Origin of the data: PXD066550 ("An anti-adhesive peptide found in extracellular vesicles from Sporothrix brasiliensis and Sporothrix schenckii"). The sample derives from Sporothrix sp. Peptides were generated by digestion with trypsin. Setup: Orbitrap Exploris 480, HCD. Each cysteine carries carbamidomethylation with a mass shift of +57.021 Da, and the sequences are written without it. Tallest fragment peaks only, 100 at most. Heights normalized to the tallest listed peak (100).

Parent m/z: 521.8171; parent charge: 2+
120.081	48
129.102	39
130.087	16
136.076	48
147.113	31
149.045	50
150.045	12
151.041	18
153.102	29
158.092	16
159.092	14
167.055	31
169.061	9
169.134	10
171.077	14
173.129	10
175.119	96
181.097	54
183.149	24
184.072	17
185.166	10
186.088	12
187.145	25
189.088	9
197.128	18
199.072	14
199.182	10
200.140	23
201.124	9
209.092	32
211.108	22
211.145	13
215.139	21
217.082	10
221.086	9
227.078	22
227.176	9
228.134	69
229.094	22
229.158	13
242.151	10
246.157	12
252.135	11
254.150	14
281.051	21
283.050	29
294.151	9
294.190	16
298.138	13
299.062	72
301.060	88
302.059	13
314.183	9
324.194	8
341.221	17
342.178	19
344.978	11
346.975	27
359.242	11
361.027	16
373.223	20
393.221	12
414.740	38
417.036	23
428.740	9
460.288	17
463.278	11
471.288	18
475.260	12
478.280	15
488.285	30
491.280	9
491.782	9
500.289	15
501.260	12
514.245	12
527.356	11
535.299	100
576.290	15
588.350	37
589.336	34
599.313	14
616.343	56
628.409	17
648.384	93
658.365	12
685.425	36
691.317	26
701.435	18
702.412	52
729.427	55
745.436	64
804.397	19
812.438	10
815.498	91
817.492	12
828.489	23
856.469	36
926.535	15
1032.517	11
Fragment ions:
y1+: 175.119
y7+: 815.498
b2+: 228.134
y6+: 702.412
y5+: 589.336
a2+: 200.140
b2-NH3+: 211.108
y4+: 460.288
b3+: 341.221
y1-NH3+: 158.092
y8-NH3+: 926.535
y8-H2O++: 463.278
b3-NH3+: 324.194
Interpretation: VQLLELATR
ID confidence: very high
Other contenders: none close
Chemical formula: C46H83N13O14
Precursor error: +1.3 ppm
Matched intensity: 19%
Bond coverage: 5 of 8
Protein match: Importin N-terminal domain-containing protein (SEPCBS119000_000776, A0ABP0D842)
Protein positions: 102-110